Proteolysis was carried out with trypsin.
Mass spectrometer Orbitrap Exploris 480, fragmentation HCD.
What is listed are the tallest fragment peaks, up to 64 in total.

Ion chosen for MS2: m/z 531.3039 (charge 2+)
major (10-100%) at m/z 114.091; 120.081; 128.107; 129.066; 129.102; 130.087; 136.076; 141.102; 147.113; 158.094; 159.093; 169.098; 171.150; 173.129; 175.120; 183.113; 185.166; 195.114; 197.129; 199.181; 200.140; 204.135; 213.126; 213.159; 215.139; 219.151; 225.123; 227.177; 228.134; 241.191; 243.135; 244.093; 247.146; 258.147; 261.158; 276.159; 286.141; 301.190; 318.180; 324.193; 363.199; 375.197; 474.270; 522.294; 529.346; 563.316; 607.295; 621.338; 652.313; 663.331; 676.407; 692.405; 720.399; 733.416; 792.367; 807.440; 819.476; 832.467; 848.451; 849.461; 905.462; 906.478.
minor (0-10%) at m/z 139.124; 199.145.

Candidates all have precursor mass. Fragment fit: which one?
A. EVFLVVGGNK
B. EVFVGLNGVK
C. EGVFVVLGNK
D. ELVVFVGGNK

Option D, ELVVFVGGNK.

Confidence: 99%
Peak annotations:
ion	m/z
imm. F	120.08
y1-H2O	129.10
y1-NH3	130.09
y1	147.11
a2	215.14
b2-H2O	225.12
b2	243.14
y2	261.16
y3	318.18
b3-H2O	324.19
y4	375.20
y5	474.27
precursor-H2O++	522.29
y6	621.34
y7	720.40
y8	819.48